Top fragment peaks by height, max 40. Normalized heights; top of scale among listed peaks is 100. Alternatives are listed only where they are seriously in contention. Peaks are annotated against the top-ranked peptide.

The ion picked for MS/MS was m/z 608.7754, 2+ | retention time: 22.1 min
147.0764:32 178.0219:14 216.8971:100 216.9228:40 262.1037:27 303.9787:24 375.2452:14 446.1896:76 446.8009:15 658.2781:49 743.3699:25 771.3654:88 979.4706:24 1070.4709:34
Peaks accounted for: 147.08 y1 +Q, 262.10 y2 +D, 446.19 y4 +PS, 658.28 b6, 771.37 b7 +I, 1070.47 b10 +PSD, 743.37 a7
Putative IDs: {"AEADRDIPSDQ": "very likely, 90%"}
Modifications: none | Formula: C48H77N15O22 | Precursor error: -0.4 ppm | Share of listed intensity explained: 59% | Source protein: C-terminal-binding protein 1 isoform X1 (ctbp1l, A0A8M2BKF1) | Taxon: Danio rerio | Order not fixed by the main ion series: A1-D6, P8-S9

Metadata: The analysed material came from Danio rerio. Protein digestion was performed with trypsin. Note that the data were acquired on Q Exactive HF with HCD fragmentation.